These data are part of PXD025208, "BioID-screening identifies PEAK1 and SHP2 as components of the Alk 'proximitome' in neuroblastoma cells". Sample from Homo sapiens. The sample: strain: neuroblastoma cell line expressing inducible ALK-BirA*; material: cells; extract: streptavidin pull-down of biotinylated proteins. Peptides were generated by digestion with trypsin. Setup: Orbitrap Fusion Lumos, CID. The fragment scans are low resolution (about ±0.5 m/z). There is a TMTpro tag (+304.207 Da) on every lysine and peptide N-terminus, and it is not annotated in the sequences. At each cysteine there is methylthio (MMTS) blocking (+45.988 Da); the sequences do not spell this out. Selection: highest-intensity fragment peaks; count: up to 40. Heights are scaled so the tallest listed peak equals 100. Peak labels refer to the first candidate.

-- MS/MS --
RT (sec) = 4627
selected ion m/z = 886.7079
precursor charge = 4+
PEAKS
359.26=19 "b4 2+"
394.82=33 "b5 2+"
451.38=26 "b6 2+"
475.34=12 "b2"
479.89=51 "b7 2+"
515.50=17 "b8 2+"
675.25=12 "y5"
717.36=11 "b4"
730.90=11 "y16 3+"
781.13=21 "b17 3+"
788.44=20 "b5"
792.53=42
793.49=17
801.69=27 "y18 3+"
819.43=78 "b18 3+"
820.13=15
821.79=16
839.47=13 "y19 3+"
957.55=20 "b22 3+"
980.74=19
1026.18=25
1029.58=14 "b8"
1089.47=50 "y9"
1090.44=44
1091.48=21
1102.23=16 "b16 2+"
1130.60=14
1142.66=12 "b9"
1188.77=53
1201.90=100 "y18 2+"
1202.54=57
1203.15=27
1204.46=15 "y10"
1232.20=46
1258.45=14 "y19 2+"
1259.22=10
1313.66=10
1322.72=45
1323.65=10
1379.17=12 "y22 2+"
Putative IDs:
* GINQALGALPDKGDLMHDPAMDEELER, 0.90
Formula: C139[13C]14H249N37[15N]4O50S2
Protein match: Centriolar satellite-associated tubulin polyglutamylase complex regulator 1 (CSTPP1, Q9H6J7)
Precursor neutral mass: 3542.802 Da